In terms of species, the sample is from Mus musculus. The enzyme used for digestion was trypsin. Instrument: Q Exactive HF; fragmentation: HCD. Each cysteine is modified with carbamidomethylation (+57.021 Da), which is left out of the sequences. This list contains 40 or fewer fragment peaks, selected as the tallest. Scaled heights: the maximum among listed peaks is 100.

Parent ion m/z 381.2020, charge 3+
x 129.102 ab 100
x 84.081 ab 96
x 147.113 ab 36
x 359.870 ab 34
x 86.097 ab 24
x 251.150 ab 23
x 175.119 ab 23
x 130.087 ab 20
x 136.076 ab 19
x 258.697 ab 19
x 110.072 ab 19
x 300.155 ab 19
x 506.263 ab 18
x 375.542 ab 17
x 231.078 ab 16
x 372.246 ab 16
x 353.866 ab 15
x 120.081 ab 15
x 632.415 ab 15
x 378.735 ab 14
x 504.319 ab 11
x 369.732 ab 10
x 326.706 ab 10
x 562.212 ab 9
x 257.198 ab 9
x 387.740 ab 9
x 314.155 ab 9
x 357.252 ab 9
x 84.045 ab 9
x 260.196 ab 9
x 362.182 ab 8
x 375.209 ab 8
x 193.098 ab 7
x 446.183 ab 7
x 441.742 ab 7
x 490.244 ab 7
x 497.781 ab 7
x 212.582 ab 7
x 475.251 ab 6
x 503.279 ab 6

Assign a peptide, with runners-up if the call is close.
M(ox)GYEELKKK
ID confidence: 98%

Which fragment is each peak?
Imm-E-H2O = 84.045, Imm-K-NH3 = 84.081, Imm-L/I = 86.097, y1-H2O+ = 129.102, y1-NH3+ = 130.087, Imm-Y = 136.076, y1+ = 147.113, y2-H2O+ = 257.198, y4++ = 258.697, p-CH4SO+++ = 359.870, y6-H2O++ = 378.735, y6++ = 387.740, y8++ = 497.781, b5-CH4SO+ = 562.212

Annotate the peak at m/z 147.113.
The signal at m/z 147.113 is annotated y1+: the last residue (K), charge 1+.

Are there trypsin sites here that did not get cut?
2 altogether: after K7 and K8.